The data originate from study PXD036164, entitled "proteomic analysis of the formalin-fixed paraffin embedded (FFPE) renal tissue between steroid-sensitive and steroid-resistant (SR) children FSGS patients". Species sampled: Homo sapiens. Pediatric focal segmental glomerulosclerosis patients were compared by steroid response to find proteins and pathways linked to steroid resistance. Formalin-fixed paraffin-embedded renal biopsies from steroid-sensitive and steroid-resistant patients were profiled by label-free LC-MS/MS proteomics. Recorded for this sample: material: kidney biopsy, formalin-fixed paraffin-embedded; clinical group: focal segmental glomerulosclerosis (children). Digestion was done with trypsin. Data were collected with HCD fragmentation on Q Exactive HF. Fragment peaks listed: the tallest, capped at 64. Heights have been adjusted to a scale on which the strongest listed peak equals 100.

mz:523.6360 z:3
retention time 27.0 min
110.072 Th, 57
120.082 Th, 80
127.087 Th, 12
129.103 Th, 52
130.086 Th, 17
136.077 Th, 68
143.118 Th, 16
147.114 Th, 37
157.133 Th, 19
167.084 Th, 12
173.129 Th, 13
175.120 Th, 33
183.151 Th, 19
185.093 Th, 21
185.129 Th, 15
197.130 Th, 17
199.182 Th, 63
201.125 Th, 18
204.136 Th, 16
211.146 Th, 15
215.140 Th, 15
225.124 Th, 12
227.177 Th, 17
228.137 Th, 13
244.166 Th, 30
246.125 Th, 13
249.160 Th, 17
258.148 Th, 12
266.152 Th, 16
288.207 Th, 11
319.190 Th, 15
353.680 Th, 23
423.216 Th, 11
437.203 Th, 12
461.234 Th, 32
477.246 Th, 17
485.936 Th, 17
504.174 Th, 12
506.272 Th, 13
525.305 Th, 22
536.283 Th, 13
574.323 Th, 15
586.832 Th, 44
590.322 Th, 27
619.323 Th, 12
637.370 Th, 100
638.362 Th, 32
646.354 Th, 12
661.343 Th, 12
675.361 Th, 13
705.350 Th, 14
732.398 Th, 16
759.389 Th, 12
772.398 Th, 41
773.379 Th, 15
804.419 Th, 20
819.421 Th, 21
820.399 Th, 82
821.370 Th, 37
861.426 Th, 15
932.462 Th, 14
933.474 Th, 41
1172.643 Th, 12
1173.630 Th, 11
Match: LPSVPSTHLPAGPAPK
Reliability: strong, 90%
Could also be: n/a
PTMs: none | Chemical formula: C72H117N19O20 | Precursor error: +8.9 ppm | Intensity explained: 29% | Bond coverage: 6 of 15 | Protein: Charged multivesicular body protein 4a (CHMP4A, Q9BY43) | Protein positions: 191-206 | Taxon: Homo sapiens | Stretches of unproven order: S3-V4, P5-L9, P10-A14
What each peak is: Imm-H 110.072 | y1-H2O 129.103 | y1-NH3 130.086 | y1 147.114 | a2 183.151 | b2 211.146 | y2 244.166 | PAP internal 266.152 | y7^2+ 319.190 | y15^3+ 485.936 | PSTHL internal 536.283 | y12^2+ 586.832 | y7 637.370 | y12 1172.643